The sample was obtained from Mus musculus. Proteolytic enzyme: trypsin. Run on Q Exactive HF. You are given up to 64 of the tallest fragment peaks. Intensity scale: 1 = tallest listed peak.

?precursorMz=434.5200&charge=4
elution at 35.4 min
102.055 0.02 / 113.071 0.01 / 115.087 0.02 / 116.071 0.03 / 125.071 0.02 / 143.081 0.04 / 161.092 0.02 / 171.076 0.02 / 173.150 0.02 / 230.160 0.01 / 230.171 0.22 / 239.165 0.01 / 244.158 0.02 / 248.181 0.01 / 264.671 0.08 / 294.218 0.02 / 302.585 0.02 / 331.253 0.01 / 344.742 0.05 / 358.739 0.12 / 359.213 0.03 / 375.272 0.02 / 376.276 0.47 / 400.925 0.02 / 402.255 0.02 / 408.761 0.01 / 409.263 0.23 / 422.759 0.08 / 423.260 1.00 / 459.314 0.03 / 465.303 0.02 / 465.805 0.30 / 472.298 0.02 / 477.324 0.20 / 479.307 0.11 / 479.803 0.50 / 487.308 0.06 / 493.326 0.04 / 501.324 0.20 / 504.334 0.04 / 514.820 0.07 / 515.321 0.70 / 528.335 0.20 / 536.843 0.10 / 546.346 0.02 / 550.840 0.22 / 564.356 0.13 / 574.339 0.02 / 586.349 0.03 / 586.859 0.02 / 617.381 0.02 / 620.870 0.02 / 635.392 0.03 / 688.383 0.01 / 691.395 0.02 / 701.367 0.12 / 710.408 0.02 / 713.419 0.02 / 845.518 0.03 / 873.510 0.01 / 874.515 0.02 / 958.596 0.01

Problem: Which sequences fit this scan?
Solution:
1. [TMT6plex]-K[TMT6plex]EEIAAASTK[TMT6plex]: 0.99

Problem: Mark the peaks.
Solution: y1 (376.276) | y2 (477.324) | y2++ (239.165) | y3 (564.356) | y4 (635.392) | b1++ (294.218) | b2++ (358.739) | b3 (845.518) | b3++ (423.260) | b4 (958.596) | b4++ (479.803) | b5++ (515.321) | b6++ (550.840) | y2-H2O (459.314) | y2-H2O++ (230.160) | y3-H2O (546.346) | y4-H2O (617.381) | b8-H2O++ (620.870) | int. AA-CO (115.087) | int. AA (143.081) | imm. E (102.055) | intact tag (230.171)

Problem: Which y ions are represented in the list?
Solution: y1, y2, y3 and y4.